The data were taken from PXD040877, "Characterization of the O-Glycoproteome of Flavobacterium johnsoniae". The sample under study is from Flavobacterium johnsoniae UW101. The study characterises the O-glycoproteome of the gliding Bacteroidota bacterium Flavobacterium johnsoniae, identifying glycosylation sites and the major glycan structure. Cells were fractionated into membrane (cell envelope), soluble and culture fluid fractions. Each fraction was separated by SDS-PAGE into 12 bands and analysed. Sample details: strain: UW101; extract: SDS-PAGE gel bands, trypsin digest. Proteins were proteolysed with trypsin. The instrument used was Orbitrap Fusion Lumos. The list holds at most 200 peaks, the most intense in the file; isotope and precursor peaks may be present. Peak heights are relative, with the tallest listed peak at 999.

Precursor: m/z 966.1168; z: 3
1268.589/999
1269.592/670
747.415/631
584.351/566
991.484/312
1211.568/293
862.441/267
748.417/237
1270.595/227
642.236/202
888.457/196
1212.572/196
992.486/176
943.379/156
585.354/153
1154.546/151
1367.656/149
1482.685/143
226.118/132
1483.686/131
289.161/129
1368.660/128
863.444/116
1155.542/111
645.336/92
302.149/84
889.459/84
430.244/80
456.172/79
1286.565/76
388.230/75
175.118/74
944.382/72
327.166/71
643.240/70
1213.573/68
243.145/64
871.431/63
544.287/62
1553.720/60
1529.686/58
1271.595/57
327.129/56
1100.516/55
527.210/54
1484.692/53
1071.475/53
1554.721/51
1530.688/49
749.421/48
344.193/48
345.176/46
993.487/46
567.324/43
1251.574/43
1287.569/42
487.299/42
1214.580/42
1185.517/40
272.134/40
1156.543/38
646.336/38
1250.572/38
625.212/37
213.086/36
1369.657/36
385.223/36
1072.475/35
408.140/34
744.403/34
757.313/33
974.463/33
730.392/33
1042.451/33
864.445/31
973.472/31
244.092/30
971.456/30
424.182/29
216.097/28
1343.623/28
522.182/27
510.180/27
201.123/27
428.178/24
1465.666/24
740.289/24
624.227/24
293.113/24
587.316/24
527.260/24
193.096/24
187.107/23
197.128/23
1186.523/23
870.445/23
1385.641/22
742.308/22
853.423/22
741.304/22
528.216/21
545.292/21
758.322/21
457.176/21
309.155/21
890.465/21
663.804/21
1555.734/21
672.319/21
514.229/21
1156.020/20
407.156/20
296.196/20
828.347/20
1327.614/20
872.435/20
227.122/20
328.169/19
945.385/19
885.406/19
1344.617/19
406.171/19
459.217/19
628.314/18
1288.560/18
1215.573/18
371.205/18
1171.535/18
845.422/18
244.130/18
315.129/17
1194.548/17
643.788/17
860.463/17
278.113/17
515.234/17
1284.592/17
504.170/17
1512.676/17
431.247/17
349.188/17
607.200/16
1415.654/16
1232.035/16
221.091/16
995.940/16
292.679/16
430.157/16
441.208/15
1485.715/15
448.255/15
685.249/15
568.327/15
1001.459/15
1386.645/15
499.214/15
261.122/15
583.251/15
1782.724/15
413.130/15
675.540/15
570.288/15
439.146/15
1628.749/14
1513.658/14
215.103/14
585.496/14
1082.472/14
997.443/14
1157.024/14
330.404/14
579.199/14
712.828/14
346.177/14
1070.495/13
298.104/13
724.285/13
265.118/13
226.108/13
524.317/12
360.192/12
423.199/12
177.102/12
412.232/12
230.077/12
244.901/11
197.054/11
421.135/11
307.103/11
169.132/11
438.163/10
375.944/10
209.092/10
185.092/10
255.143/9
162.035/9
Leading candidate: GSVTNKPGFPDNEADVGGYEDYPVVNR (confidence 0.99)
Molecular formula: C126H186N34O45
Precursor error: -0.9 ppm
Intensity explained: 81%
Cleavages seen: 19 of 26
Protein match: Pectin or pectate lyase-like protein Polysaccharide lyase family 1 (Fjoh_2456, A5FH37)
Order not shown by the fragments: G1-V3, P7-F9, P10-E13
Fragment ions: y11 (1268.59); y11 iso1 (1269.59); y6 (747.42); y5 (584.35); y8 (991.48); y10 (1211.57); y7 (862.44); y6 iso1 (748.42); y11 iso2 (1270.60); int PDNEAD (642.24); b9 (888.46); y10 iso1 (1212.57); y8 iso1 (992.49); y5 iso1 (585.35); y9 (1154.55); y12 (1367.66); y13 (1482.69); b3-H2O (226.12); y13 iso1 (1483.69); y2 (289.16); y12 iso1 (1368.66); y7 iso1 (863.44); y9 iso1 (1155.54); int PGF (302.15); b9 iso1 (889.46); int KPGF (430.24); int PDNE (456.17); y3 (388.23); y1 (175.12); b4-H2O (327.17); int PDNEAD iso1 (643.24); y10 iso2 (1213.57); int NK (243.15); b9-NH3 (871.43); y14 (1553.72); b15 (1529.69); y11 iso3 (1271.60); int PDN (327.13); int PDNEA (527.21); y13 iso2 (1484.69); y14 iso1 (1554.72); b15 iso1 (1530.69); y6 iso2 (749.42); int TNK (344.19); b4 (345.18); y8 iso2 (993.49); y5-NH3 (567.32); y11-NH3 (1251.57); y4 (487.30); y10 iso3 (1214.58); y2-NH3 (272.13); y9 iso2 (1156.54); y11-H2O (1250.57); int PD (213.09); y12 iso2 (1369.66); int YED (408.14); y8-NH3 (974.46); y6-NH3 (730.39); y7 iso2 (864.45); y8-H2O (973.47); int NE (244.09); int TN (216.10); b13 (1343.62); int VT (201.12); y13-NH3 (1465.67); int YE (293.11); b6 (587.32); int GY-CO (193.10); int SV (187.11); int PV (197.13); b9-H2O (870.45); int PDNEA iso1 (528.22); int PDNE iso1 (457.18); b9 iso2 (890.47); b13-NH3^2 (663.80); y14 iso2 (1555.73); b13^2 (672.32); int PGFPD (514.23); int GGYE (407.16); int PVV (296.20); b9-NH3 iso1 (872.44); b3-H2O iso1 (227.12); b4-H2O iso1 (328.17); b13 iso1 (1344.62); b5 (459.22); y7-NH3 (845.42); b3 (244.13); int NEA (315.13); y10-NH3 (1194.55); a9 (860.46); int GGY (278.11); int KPGF iso1 (431.25); int GY (221.09); y18-H2O^2 (995.94); y5^2 (292.68); int DNEA (430.16); b5-H2O (441.21); y5-NH3 iso1 (568.33); int YP (261.12); b6-NH3 (570.29); b16 (1628.75); int DV (215.10); b4 iso1 (346.18); int YE-CO (265.12); int YPV (360.19); int DN (230.08); int PV-CO (169.13); int PD-CO (185.09)